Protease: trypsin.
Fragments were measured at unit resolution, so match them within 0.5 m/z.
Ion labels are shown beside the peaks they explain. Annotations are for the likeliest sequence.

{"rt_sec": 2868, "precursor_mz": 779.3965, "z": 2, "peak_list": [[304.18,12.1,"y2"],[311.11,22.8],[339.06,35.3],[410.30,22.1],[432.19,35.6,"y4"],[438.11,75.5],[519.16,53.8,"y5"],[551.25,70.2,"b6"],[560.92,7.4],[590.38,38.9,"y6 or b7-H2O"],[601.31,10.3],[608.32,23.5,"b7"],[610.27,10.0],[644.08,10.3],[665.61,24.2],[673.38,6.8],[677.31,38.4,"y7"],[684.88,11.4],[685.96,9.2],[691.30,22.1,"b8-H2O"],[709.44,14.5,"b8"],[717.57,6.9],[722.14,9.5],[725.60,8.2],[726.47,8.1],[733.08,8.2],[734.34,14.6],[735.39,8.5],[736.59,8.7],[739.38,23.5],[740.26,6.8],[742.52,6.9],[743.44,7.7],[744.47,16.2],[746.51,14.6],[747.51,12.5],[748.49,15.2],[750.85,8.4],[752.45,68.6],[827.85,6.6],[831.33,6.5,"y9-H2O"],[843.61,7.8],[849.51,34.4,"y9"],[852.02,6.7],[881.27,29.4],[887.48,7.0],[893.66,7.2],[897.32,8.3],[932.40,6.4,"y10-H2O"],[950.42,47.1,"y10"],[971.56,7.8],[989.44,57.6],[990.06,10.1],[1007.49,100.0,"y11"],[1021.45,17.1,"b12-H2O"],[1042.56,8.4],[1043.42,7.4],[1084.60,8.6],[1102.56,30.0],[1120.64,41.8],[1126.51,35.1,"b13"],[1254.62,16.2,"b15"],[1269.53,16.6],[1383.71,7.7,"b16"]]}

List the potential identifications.
- (pyro)-QGAIVVGTATSASGAER - 0.98

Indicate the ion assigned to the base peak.
m/z: 1007.49 | Ion: y11 | Description: the last 11 residues (GTATSASGAER), charge 1+

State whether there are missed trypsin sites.
None were missed.

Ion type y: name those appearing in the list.
y2, y4, y5, y7, y9, y10 and y11.